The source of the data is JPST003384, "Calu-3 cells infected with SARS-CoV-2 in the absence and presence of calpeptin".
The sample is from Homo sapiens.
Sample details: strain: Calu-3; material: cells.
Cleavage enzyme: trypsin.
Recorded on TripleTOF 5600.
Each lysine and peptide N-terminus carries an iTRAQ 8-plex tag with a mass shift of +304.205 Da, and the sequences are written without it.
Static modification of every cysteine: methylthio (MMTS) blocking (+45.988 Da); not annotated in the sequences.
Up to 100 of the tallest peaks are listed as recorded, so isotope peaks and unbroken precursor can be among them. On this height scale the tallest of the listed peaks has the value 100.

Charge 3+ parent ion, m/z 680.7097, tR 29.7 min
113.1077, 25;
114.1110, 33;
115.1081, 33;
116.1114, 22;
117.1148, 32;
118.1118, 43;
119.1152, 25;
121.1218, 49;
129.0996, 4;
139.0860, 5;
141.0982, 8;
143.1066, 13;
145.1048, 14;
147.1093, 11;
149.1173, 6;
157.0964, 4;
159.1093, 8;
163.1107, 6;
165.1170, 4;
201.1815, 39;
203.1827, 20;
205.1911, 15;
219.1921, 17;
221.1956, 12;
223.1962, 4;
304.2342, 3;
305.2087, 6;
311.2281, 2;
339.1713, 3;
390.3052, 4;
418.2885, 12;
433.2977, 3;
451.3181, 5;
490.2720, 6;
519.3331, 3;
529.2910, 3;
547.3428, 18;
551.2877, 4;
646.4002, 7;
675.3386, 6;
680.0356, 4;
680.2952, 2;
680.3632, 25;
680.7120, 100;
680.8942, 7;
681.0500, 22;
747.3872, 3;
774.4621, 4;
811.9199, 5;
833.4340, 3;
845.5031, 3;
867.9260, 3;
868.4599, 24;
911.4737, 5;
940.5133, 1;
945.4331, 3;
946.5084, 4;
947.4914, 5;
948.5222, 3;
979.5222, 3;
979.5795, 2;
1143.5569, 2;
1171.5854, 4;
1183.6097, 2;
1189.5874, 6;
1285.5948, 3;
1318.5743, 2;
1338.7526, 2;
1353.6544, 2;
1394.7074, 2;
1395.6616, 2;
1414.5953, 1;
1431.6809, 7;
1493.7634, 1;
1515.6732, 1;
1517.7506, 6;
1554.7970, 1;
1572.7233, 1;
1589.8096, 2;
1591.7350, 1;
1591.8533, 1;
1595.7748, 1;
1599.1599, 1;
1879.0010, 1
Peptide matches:
- LEVQATDREENK | confident
Calculated mass: 2039.1109 Da; Explained intensity: 42%; From protein: DNA topoisomerase 1 (TOP1, P11387); Residues: 701-712; Organism: Homo sapiens; Measured neutral mass: 2039.107 Da; Order taken from the database: T6-D7, R8-N11
Marked peaks: 113.1077 = tag reporter | 114.1110 = tag reporter | 115.1081 = tag reporter | 116.1114 = tag reporter | 117.1148 = tag reporter | 118.1118 = tag reporter | 119.1152 = tag reporter | 121.1218 = tag reporter | 305.2087 = cleaved tag | 390.3052 = a1+ | 418.2885 = b1+ | 451.3181 = y1+ | 490.2720 = y5++ | 519.3331 = a2+ | 547.3428 = b2+ | 646.4002 = b3+ | 747.3872 = y10++ | 774.4621 = b4+ | 811.9199 = y11++ | 845.5031 = b5+ | 979.5222 = y5+ | 1394.7074 = y9+ | 1493.7634 = y10+ | 1589.8096 = b11+